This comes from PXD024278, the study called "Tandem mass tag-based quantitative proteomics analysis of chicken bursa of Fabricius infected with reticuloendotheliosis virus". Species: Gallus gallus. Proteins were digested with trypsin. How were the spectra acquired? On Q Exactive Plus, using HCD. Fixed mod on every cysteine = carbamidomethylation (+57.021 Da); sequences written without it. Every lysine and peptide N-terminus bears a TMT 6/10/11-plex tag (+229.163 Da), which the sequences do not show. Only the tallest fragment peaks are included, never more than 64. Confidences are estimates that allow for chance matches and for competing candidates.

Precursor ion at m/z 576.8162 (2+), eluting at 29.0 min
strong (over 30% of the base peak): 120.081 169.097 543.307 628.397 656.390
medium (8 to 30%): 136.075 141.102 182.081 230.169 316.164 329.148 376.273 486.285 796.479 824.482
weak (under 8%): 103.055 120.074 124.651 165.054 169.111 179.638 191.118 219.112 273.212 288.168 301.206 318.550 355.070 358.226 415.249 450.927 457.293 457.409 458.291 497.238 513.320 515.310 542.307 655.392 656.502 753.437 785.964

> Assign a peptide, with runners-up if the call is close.
AGGAGIPAFY
Est. probability: 99%

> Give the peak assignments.
  120.081 immonium F
  136.075 immonium Y
  141.102 int PA-CO
  169.097 int PA
  182.081 y1
  191.118 int AF-CO
  219.112 int AF
  230.169 cleaved tag
  273.212 a1
  301.206 b1
  316.164 int PAF
  329.148 y2
  358.226 b2
  415.249 b3
  458.291 a4
  486.285 b4
  497.238 y4
  515.310 a5
  543.307 b5
  628.397 a6
  656.390 b6
  753.437 b7
  796.479 a8
  824.482 b8

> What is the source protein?
Succinyl-CoA:3-ketoacid-coenzyme A transferase (OXCT1, Q5F3M8), residues 147 to 156 (not unique: other genes encoding it, 2).